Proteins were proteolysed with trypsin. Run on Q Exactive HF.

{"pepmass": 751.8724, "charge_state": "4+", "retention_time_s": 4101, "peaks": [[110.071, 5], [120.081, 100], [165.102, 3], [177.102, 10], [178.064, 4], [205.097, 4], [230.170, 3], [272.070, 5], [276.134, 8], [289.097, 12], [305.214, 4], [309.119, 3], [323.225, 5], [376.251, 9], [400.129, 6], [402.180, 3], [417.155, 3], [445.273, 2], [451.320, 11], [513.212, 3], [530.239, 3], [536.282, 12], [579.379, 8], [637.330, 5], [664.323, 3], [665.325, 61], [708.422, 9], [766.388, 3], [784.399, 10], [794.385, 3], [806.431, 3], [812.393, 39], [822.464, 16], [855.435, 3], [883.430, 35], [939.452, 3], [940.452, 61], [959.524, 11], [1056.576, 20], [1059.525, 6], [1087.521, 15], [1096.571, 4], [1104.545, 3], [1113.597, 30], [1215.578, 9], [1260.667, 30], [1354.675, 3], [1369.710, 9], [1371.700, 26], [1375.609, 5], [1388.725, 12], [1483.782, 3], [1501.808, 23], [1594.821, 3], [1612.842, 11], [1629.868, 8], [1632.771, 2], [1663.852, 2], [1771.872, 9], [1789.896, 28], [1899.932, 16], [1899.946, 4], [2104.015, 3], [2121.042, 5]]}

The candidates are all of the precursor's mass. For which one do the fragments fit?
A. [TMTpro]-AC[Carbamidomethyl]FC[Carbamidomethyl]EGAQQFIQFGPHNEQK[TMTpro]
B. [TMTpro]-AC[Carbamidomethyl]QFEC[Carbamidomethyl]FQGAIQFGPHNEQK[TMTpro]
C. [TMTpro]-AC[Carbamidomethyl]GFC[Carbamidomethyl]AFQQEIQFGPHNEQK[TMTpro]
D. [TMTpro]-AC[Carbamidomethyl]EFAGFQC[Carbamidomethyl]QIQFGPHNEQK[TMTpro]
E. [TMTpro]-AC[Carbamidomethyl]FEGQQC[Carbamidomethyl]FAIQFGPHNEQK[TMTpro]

Answer D: [TMTpro]-AC[Carbamidomethyl]EFAGFQC[Carbamidomethyl]QIQFGPHNEQK[TMTpro].

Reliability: very high
Labelled peaks: 110.071 = imm H, 120.081 = imm F, 177.102 = int. GF-CO, 205.097 = int. GF, 276.134 = int. FQ, 289.097 = int. QC[Carbamidomethyl], 305.214 = intact tag, 376.251 = b1, 402.180 = int. C[Carbamidomethyl]QI, 417.155 = int. QC[Carbamidomethyl]Q, 451.320 = y1, 530.239 = int. QC[Carbamidomethyl]QI, 536.282 = b2, 579.379 = y2, 637.330 = a3, 665.325 = b3, 708.422 = y3, 784.399 = a4, 794.385 = b4-H2O, 806.431 = y11-H2O++, 812.393 = b4, 822.464 = y4, 855.435 = a5, 883.430 = b5, 940.452 = b6, 959.524 = y5, 1056.576 = y6, 1059.525 = a7, 1087.521 = b7, 1096.571 = y7-NH3, 1113.597 = y7, 1215.578 = b8, 1260.667 = y8, 1371.700 = y9-NH3, 1375.609 = b9, 1388.725 = y9, 1501.808 = y10, 1612.842 = y11-NH3, 1629.868 = y11, 1771.872 = y12-H2O, 1789.896 = y12, 1899.946 = y13-H2O